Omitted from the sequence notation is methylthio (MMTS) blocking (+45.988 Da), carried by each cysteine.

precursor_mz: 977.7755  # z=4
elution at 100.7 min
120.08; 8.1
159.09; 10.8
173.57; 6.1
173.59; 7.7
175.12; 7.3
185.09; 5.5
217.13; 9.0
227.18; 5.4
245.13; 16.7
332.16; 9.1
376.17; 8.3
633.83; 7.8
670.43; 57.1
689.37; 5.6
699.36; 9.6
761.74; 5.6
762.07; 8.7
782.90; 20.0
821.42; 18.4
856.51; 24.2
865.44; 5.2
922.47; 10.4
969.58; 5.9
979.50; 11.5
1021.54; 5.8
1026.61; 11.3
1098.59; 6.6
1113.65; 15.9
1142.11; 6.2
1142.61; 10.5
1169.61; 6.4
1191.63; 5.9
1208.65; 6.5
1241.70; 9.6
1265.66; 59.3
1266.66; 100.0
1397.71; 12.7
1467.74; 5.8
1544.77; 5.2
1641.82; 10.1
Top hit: GDIPSTEQLAQEMLIISHHPSLVAVQSGLWPALLTR - 0.60 / none of these - 0.40
Ions assigned: 175.12 [y1 +R]; 670.43 [y6]; 856.51 [y7 +W]; 1026.61 [y9 +GL]; 1113.65 [y10 +S]; 1241.70 [y11 +Q]; 159.09 [imm. W]
Likely also present: LLSPFMPFVTEELFQR (2+), giving 227.18 [b2]; 689.37 [b6]; 821.42 [y6]; 922.47 [y7]; 1021.54 [y8]; 1265.66 [y10]

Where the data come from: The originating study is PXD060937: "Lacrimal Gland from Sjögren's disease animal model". The sample was taken from Mus musculus. Experimental condition: material: lacrimal gland; strain: NOR/LtJ (NOD-derived); health: Sjögren's disease model (dry eye); time: 38 weeks of age; extract: urea lysate, S-Trap tryptic digest. The sample was digested using trypsin. Setup: Orbitrap Fusion ETD, HCD.